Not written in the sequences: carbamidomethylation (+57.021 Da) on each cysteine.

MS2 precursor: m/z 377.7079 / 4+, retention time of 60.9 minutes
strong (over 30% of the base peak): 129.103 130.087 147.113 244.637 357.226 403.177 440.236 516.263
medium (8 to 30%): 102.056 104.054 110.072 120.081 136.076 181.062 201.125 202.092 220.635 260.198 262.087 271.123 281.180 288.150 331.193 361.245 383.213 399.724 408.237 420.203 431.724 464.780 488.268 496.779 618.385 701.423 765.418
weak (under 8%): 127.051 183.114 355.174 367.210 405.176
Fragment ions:
102.06  immonium E
104.05  immonium M
129.10  y1-H2O
130.09  y1-NH3
147.11  y1
202.09  b3^2
260.20  y2
262.09  internal NM(ox)
271.12  b2-NH3
288.15  b2
361.25  y3
383.21  y6^2
403.18  b3
408.24  y7-CH4SO^2
431.72  y7-NH3^2
440.24  y7^2
464.78  y8-CH4SO^2
488.27  y8-NH3^2
496.78  y8^2
516.26  b4
618.39  y5
701.42  y6-CH4SO
765.42  y6
Assignment: MRDILNM(ox)EKTLK
Reliability: very strong
Runners-up: none
Elemental formula: C63H114N18O20S2 | Precursor mass error: +8.4 ppm | Backbone bonds with an ion: 9 of 11 | Source protein: Carbamoyl-phosphate synthase [ammonia], mitochondrial (CPS1, P31327) | Position in protein: 881-892 | Neutral mass: 1506.802 Da | Residues whose order the peaks leave open: M1-R2, E8-K9

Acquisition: Sample: Homo sapiens. Conditions of this sample: method: Q Exactive, LC-MS/MS. Proteins were subjected to digestion with trypsin. Spectra were acquired by HCD fragmentation.